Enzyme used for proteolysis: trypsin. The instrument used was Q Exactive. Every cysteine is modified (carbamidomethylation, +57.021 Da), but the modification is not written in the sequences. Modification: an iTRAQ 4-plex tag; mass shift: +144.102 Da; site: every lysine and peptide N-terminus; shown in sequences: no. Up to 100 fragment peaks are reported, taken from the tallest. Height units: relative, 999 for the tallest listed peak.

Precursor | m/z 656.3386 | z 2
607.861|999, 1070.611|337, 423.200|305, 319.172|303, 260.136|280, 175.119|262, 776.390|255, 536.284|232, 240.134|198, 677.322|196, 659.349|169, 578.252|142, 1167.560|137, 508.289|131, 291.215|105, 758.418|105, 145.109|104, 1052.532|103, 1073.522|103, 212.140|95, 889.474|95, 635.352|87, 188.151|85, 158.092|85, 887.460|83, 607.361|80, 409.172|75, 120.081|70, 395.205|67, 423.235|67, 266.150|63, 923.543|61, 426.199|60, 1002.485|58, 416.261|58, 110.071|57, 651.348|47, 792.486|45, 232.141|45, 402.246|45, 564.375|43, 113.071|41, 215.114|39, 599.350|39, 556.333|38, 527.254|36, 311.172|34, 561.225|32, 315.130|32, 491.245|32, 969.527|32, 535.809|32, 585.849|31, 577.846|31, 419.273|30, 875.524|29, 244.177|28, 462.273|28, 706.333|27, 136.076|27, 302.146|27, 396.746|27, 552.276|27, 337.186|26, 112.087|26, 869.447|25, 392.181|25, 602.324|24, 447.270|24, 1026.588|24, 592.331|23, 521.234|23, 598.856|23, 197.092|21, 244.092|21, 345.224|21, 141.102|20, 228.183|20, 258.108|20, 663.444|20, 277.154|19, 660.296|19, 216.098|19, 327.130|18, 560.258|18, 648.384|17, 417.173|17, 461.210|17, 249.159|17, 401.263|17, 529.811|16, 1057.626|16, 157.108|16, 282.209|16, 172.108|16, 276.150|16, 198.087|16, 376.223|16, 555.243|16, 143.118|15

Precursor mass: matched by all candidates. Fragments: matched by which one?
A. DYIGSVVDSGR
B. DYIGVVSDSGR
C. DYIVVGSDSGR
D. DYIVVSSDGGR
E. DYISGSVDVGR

Best fit: C

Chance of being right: 0.99
Peak labels: 175.119 is y1, 232.141 is y2, 319.172 is y3, 521.234 is y5, 578.252 is y6, 677.322 is y7, 776.390 is y8, 889.474 is y9, 1052.532 is y10, 260.136 is b1, 423.200 is b2, 536.284 is b3, 635.352 is b4, 157.108 is y1-H2O, 158.092 is y1-NH3, 215.114 is y2-NH3, 302.146 is y3-NH3, 417.173 is y4-NH3, 561.225 is y6-NH3, 660.296 is y7-NH3, 395.205 is a2, 508.289 is a3, 607.361 is a4, 376.223 is internal YIV, 112.087 is R-NH3 immonium, 136.076 is Y immonium, 145.109 is tag ion